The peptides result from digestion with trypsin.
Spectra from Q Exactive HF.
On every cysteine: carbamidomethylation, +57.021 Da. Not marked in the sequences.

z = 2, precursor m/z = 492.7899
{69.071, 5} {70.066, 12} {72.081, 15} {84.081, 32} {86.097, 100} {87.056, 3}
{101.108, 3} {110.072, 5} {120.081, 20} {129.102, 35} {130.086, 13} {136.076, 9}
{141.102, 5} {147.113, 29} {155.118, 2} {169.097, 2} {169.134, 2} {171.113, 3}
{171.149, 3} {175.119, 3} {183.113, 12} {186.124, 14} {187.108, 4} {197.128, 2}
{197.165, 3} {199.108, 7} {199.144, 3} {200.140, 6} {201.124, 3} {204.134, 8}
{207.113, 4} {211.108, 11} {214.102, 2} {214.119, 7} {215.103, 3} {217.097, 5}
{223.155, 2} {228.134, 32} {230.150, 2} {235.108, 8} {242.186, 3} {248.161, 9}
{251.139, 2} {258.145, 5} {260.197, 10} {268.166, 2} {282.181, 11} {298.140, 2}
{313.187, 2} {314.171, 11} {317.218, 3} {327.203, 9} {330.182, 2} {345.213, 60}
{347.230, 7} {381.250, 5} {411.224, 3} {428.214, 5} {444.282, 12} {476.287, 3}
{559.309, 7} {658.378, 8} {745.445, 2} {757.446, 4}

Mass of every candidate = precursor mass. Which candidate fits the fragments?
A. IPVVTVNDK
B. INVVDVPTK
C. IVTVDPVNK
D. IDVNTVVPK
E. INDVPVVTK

The peptide is INVVDVPTK (B). Matches among the b and y ions: 1 for A, 9 for B, 1 for C, 1 for D and 5 for E.

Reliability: near certain, 99%
Annotated peaks:
y1+: 147.113
y2+: 248.161
y3+: 345.213
y4+: 444.282
y5+: 559.309
y6+: 658.378
y7+: 757.446
b2+: 228.134
b3+: 327.203
y1-H2O+: 129.102
y1-NH3+: 130.086
y2-H2O+: 230.150
b2-NH3+: 211.108
a2+: 200.140
int VP-CO: 169.134
int PT-CO: 171.113
int VV-CO: 171.149
int NV-CO: 186.124
int VD-CO: 187.108
int VP: 197.128
int PT: 199.108
int VV: 199.144
int NV: 214.119
int VD: 215.103
int NVV: 313.187
int VVD: 314.171
int VDVP: 411.224
int NVVD: 428.214
immonium P: 70.066
immonium V: 72.081
immonium K-NH3: 84.081
immonium L/I: 86.097
immonium N: 87.056
immonium K: 101.108